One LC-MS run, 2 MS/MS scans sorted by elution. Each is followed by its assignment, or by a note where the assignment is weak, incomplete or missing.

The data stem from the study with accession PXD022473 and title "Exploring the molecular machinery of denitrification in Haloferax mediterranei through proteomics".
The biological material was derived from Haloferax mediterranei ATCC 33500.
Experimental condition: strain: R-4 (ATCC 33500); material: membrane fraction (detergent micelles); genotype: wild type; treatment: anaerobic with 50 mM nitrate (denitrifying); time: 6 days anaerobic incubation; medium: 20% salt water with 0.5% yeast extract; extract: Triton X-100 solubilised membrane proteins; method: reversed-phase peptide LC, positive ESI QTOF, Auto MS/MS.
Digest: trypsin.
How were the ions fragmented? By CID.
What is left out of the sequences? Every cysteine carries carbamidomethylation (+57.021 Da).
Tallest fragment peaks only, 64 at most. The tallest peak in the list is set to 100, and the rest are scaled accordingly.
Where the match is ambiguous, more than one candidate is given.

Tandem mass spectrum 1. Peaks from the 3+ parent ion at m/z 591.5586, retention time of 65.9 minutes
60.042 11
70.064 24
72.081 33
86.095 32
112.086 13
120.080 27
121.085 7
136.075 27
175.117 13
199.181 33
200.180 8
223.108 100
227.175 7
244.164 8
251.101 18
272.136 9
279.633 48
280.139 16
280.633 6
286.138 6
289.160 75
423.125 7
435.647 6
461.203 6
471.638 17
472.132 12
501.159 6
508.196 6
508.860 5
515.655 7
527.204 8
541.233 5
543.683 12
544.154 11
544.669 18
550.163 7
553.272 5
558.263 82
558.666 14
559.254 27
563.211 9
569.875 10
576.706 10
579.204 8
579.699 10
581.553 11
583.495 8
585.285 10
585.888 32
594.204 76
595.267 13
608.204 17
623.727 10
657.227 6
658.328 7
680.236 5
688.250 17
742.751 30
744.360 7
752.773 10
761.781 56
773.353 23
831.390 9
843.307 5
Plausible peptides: {"SYFEMMDSSVPGDNR with a calcium ion in place of two protons (+37.947 Da); the site is not settled": "fairly confident"}
Assigned peaks: [(70.06, "imm. P"), (72.08, "imm. V"), (112.09, "imm. R-NH3"), (120.08, "imm. F"), (121.09, "imm. F isotope"), (136.08, "imm. Y"), (175.12, "y1"), (223.11, "a2"), (251.10, "b2"), (272.14, "y2-NH3"), (279.63, "y5++"), (289.16, "y2"), (461.20, "y4"), (527.20, "b4"), (541.23, "y5-NH3"), (558.26, "y5"), (585.89, "parent-NH3+++"), (623.73, "y11++"), (688.25, "y12++"), (744.36, "y7"), (752.77, "y13-H2O++"), (761.78, "y13++"), (831.39, "y8"), (843.31, "y14++")]

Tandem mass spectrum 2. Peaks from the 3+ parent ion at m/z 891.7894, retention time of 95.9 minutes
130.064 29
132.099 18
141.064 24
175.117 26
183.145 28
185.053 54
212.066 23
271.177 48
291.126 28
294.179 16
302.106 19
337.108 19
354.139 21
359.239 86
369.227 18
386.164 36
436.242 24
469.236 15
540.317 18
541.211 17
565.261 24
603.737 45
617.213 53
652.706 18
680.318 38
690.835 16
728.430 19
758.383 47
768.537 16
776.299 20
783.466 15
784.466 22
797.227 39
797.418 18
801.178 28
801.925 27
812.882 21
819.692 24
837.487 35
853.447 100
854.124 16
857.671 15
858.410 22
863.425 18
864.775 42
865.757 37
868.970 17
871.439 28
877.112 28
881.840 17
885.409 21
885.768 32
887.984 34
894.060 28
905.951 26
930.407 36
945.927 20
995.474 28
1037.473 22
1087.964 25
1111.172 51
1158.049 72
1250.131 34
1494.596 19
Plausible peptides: none found